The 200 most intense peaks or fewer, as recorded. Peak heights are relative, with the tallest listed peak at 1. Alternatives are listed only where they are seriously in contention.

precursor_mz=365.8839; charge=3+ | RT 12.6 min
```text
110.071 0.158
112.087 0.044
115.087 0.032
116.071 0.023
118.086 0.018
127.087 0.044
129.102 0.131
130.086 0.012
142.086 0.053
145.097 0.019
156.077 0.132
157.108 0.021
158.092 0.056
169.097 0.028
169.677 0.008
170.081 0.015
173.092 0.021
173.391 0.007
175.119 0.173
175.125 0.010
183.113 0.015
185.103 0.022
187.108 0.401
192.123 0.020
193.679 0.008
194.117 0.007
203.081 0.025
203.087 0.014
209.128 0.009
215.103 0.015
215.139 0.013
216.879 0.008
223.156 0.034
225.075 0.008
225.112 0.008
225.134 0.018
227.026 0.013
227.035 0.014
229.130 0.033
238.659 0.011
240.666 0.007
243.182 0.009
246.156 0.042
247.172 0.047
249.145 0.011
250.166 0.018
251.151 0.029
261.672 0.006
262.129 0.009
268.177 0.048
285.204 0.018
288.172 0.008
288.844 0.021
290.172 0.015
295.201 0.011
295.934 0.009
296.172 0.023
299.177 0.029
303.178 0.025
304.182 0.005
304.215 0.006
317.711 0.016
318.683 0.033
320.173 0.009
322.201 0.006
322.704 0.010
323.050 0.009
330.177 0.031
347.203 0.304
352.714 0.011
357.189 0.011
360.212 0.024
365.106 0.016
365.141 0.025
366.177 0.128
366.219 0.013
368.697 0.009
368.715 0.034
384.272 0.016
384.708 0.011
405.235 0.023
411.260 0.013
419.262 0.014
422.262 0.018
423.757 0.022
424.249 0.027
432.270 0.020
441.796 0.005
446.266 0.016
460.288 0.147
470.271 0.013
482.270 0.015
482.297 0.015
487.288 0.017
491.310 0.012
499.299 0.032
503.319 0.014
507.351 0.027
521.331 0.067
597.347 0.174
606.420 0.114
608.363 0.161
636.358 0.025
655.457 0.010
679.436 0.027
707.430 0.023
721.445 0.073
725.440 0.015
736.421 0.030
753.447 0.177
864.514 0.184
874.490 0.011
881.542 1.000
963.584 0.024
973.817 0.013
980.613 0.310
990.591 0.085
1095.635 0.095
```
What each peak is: 175.119 is y1 | 246.156 is y2 | 347.203 is y3 | 460.288 is y4 | 597.347 is y5 | 299.177 is y5++ | 753.447 is y6 | 881.542 is y7 | 980.613 is y8 | 215.103 is b2 | 499.299 is b4 | 636.358 is b5 | 318.683 is b5++ | 157.108 is y1-H2O | 158.092 is y1-NH3 | 229.130 is y2-NH3 | 330.177 is y3-NH3 | 290.172 is y5-H2O++ | 736.421 is y6-NH3 | 368.715 is y6-NH3++ | 864.514 is y7-NH3 | 432.270 is y7-H2O++ | 963.584 is y8-NH3 | 482.297 is y8-NH3++ | 482.270 is b4-NH3 | 187.108 is a2 | 608.363 is a5 | 360.212 is parent-NH3+++ | 1095.635 is parent | 145.097 is TA-CO internal | 173.092 is TA internal | 215.139 is IT internal | 223.156 is HI-CO internal | 251.151 is HI internal | 285.204 is KR internal | 384.272 is VKR internal | 422.262 is KRH internal | 521.331 is VKRH internal | 110.071 is imm. H | 112.087 is imm. R-NH3
Ranking:
1. DVKRHITAR (confident)
Theoretical neutral mass: 1094.6309 Da
Precursor mass error: -0.9 ppm
Bond coverage: 8 of 8
Protein: Dedicator of cytokinesis protein 4 (DOCK4, Q8N1I0)
Neutral mass: 1094.630 Da
Residues the ladder does not order: none

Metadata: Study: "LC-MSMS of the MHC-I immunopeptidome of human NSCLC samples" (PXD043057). The specimen is from Homo sapiens. No digest: the peptides were measured without adding a protease. Instrument for these spectra: orbitrap.